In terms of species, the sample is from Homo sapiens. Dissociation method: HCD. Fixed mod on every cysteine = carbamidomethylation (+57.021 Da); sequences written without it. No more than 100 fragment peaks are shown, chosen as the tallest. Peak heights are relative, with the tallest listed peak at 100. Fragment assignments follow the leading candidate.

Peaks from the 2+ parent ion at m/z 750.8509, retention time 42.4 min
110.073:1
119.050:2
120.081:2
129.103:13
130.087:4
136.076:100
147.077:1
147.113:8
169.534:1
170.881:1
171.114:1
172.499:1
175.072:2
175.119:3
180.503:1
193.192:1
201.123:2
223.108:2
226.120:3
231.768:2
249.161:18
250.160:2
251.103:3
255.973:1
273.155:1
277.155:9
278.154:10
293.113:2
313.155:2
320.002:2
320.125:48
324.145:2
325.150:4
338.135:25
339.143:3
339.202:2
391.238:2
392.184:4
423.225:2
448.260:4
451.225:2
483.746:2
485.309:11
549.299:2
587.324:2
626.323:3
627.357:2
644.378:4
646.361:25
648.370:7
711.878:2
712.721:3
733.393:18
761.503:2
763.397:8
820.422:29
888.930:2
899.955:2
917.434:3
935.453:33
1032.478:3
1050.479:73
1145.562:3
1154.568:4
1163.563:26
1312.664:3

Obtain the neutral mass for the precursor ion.
Neutral mass: 1499.687 Da; formula: (m/z − 1.00728) × 2.

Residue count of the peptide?
It contains 14 residues.

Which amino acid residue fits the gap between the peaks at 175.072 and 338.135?
Between the peaks lies a gap of 163.063, matching tyrosine (Y), for which the residue mass is 163.063.

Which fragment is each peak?
y1 at 147.113, y2 at 278.154, y3 at 391.238, y4 at 448.260, y6 at 646.361, y7 at 733.393, y8 at 820.422, y9 at 935.453, y10 at 1050.479, y11 at 1163.563, b2 at 175.072, b3 at 338.135, y1-18 at 129.103, y1-17 at 130.087, y9-18 at 917.434, y10-18 at 1032.478, y11-18 at 1145.562, b3-18 at 320.125, a2 at 147.077, GL internal at 171.114, SY-28 internal at 223.108, YL-28 internal at 249.161, SY internal at 251.103, YL internal at 277.155, YLD internal at 392.184, immonium Y at 136.076

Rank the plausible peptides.
SSYLDDSSPTGLMK
P(correct): 99%

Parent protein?
Basic helix-loop-helix ARNT-like protein 2 (BMAL2, Q8WYA1), residues 533 to 546.

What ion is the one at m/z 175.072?
Ion b2 is the peak at m/z 175.072: the first 2 residues (SS), charge 1+.

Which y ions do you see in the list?
y1, y2, y3, y4, y6, y7, y8, y9, y10 and y11.

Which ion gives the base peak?
Ion immonium Y is the peak at m/z 136.076: the immonium ion of tyrosine.